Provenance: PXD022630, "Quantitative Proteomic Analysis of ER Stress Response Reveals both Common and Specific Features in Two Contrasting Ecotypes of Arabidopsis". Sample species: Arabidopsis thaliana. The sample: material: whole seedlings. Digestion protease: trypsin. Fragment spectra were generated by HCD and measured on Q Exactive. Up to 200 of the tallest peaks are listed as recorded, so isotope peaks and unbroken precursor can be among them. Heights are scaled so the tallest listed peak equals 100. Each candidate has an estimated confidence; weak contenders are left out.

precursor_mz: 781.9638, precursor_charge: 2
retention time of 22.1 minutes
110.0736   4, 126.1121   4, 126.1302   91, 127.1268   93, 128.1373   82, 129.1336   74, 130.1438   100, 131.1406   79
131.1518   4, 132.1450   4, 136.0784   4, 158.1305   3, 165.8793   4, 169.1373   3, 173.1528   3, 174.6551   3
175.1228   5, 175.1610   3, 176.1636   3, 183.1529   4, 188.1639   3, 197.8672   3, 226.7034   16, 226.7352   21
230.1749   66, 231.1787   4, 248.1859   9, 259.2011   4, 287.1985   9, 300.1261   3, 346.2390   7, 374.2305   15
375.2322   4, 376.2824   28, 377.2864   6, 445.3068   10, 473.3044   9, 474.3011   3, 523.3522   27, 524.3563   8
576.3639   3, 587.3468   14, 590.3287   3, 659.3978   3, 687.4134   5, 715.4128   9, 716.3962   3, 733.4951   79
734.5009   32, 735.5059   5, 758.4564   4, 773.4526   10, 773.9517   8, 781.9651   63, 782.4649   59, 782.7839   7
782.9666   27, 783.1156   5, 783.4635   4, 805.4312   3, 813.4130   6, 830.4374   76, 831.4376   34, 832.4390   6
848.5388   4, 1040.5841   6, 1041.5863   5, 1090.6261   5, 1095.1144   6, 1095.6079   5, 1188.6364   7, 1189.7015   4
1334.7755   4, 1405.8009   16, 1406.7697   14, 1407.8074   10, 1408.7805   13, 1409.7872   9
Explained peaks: 376.2824 y1 +K[TMT6plex] | 523.3522 y2 +F | 733.4951 y4 +PI | 848.5388 y5 +D | 1090.6261 y7 +NQ | 1189.7015 y8 +V | 287.1985 b1 +[TMT6plex]-G | 374.2305 b2 +S | 473.3044 b3 +V | 587.3468 b4 +N | 715.4128 b5 +Q | 830.4374 b6 +D | 1040.5841 b8 +PI | 813.4130 b6-NH3 | 259.2011 a1 | 346.2390 a2 | 445.3068 a3 | 687.4134 a5 | 773.4526 precursor-NH3²⁺ | 781.9651 precursor²⁺ | 230.1749 cleaved tag | 126.1302 reporter | 127.1268 reporter | 128.1373 reporter | 129.1336 reporter | 130.1438 reporter | 131.1406 reporter | 131.1518 reporter | 132.1450 reporter iso1 | 231.1787 cleaved tag iso1 | 375.2322 b2 iso1 | 377.2864 y1 iso1 | 474.3011 b3 iso1 | 524.3563 y2 iso1 | 734.5009 y4 iso1 | 735.5059 y4 iso2 | 773.9517 precursor-NH3²⁺ iso1 | 782.4649 precursor²⁺ iso1 | 782.9666 precursor²⁺ iso2 | 783.4635 precursor²⁺ iso3 | 831.4376 b6 iso1 | 832.4390 b6 iso2 | 1041.5863 b8 iso1
Sequence: [TMT6plex]-GSVNQDPIFK[TMT6plex]
How sure: 99%
Chemical formula: C65[13C]8H117N15[15N]2O20 | Theoretical neutral mass: 1561.8870 Da | Termini: one end was not made by the enzyme